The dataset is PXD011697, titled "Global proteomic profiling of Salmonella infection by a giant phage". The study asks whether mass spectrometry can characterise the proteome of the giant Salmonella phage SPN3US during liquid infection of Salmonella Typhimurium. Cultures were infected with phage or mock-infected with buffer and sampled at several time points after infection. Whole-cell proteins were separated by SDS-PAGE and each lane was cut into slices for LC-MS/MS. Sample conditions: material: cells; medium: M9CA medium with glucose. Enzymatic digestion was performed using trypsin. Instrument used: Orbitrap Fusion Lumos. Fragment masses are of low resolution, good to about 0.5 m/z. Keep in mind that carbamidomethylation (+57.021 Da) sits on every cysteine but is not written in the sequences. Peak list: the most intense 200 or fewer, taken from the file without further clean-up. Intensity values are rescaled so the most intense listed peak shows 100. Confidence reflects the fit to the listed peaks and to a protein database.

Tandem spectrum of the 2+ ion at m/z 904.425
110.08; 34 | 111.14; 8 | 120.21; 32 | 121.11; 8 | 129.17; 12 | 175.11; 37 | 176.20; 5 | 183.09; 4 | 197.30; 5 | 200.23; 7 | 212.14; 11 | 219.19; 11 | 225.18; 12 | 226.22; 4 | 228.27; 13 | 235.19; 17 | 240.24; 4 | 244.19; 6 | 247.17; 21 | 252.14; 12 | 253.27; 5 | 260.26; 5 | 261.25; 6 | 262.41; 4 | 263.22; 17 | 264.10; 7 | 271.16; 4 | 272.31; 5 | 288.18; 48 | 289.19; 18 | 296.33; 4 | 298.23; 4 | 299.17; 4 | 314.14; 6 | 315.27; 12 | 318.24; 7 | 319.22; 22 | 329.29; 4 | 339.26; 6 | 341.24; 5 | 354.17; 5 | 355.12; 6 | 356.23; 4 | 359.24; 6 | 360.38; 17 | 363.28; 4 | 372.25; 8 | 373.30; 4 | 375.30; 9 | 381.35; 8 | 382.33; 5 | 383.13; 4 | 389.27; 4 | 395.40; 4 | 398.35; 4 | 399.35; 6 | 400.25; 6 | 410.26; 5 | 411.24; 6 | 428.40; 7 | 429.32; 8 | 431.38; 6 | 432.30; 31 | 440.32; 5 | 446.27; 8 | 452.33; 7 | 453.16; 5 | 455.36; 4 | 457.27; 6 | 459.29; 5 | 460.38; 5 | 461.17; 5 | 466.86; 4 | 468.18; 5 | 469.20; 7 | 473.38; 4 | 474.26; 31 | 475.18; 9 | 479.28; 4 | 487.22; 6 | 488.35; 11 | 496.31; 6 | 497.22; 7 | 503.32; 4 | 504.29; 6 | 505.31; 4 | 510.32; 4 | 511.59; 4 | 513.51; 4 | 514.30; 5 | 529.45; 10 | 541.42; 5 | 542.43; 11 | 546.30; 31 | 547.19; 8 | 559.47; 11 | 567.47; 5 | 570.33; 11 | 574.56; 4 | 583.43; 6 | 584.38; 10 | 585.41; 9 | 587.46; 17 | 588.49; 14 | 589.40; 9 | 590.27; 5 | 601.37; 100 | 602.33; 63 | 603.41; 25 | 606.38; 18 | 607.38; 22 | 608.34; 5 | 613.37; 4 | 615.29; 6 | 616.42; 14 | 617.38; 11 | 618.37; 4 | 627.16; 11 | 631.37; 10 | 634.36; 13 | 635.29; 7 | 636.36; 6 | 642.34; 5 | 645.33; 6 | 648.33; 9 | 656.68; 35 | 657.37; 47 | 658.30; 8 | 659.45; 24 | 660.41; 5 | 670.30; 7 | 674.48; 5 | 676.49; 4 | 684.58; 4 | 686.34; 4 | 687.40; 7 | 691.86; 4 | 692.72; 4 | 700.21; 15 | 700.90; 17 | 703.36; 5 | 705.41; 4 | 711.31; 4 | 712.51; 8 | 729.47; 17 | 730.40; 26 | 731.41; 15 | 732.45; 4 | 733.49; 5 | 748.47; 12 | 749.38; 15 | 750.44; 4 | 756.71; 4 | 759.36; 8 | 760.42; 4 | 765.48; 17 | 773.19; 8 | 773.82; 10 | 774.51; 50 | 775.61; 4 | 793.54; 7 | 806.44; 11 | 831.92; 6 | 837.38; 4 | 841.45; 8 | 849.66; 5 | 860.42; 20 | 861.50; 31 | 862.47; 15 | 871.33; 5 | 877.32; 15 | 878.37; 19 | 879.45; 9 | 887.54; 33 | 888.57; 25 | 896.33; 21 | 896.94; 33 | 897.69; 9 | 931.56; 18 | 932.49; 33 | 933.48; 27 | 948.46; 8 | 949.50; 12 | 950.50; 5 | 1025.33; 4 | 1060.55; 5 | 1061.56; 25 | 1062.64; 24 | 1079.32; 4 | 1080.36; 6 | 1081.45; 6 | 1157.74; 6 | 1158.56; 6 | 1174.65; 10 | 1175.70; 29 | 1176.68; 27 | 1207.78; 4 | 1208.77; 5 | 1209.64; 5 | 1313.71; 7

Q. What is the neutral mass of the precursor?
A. The expression (m/z − 1.00728) × 2 evaluates to 1806.835 Da.

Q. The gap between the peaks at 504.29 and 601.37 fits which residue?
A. The gap equals 97.08 and corresponds to proline (P), which has a residue mass of 97.05.

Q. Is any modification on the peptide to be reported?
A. No modification to report.

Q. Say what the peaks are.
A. 110.08 [Imm-H], 175.11 [y1], 235.19 [a2], 263.22 [b2], 288.18 [y2], 410.26 [b3], 469.20 [a4], 479.28 [b4-H2O], 497.22 [b4], 504.29 [y4], 584.38 [y5-NH3], 601.37 [y5], 606.38 [a5], 634.36 [b5], 635.29 [b5 isotope], 656.68 [y11++], 729.47 [y6], 730.40 [b6-H2O], 748.47 [b6], 860.42 [y7], 877.32 [b7], 931.56 [y8], 948.46 [b8], 1060.55 [y9], 1174.65 [y10]

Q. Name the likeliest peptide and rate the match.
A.
#1 FDFSHNEAMKPSEIR	confident, 99%

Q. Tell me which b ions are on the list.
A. b2, b3, b4, b5, b6, b7 and b8.

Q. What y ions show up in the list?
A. y1, y2, y4, y5, y6, y7, y8, y9, y10 and y11.

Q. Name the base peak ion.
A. The ion at m/z 601.37 is y5, corresponding to the last 5 residues (PSEIR), charge 1+.

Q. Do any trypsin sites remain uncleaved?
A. No missed sites.